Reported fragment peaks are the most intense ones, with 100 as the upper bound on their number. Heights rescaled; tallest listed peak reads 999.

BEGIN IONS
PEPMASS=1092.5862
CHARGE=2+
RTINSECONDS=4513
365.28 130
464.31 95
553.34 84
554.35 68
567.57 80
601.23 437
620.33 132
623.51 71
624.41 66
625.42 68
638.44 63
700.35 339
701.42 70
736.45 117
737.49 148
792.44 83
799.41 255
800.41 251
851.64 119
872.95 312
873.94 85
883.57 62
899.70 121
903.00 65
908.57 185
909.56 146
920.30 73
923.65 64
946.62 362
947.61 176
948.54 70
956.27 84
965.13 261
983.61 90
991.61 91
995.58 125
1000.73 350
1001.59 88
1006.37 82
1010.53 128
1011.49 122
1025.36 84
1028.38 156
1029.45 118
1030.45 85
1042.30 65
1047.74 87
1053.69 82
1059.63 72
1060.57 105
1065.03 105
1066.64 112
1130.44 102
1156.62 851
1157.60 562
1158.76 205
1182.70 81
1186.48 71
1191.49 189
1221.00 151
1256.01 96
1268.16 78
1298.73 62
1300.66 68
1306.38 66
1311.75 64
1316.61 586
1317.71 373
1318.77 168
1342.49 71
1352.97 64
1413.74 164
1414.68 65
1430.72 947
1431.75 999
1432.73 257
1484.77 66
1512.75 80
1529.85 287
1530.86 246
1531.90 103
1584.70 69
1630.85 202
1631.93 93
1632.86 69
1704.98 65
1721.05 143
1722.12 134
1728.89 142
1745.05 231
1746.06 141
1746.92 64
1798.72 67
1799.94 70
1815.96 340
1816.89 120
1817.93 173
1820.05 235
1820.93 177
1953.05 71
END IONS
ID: AIAIANTVNC(cam)PLFVVHVMSK
Probability: 99%
Chemical formula: C98H162N26O26S2; Theoretical neutral mass: 2183.1595 Da; Source protein: Dihydropyrimidinase (DPYS, A0A8V0YK52); Location: 278-297
Peaks accounted for:
| m/z | ion |
|---|---|
| 1431.75 | y12 M+1 |
| 1430.72 | y12 |
| 1156.62 | y10 |
| 1316.61 | y11 |
| 1157.60 | y10 M+1 |
| 601.23 | y5 |
| 1317.71 | y11 M+1 |
| 946.62 | y8 |
| 1000.73 | y18^2+ |
| 1815.96 | y16 |
| 700.35 | y6 |
| 872.95 | y15^2+ |
| 1529.85 | y13 |
| 965.13 | y17^2+ |
| 799.41 | y7 |
| 1530.86 | y13 M+1 |
| 1820.05 | b17 |
| 1630.85 | y14 |
| 908.57 | y16^2+ |
| 1820.93 | b17 M+1 |
| 947.61 | y8 M+1 |
| 1413.74 | y12-NH3 |
| 1028.38 | b10 |
| 737.49 | b8-NH3 |
| 1721.05 | b16 |
| 1722.12 | b16 M+1 |
| 365.28 | y3 |
| 1010.53 | b10-H2O |
| 1816.89 | y16 M+1 |
| 1029.45 | b10 M+1 |
| 736.45 | b8-H2O |
| 464.31 | y4 |
| 1631.93 | y14 M+1 |
| 1512.75 | y13-NH3 |
| 1059.63 | y9 |
| 701.42 | y6 M+1 |
| 554.35 | b6 |
| 1484.77 | b14 |
| 1414.68 | y12-NH3 M+1 |
| 638.44 | b7-NH3 |
| 1298.73 | y11-H2O |

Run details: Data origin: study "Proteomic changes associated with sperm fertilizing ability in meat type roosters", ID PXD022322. Sample from Gallus gallus. Sample conditions: material: spermatozoa. The proteins had been digested by trypsin. For these measurements the instrument was LTQ Orbitrap Velos. Fragment tolerance: 0.5 m/z.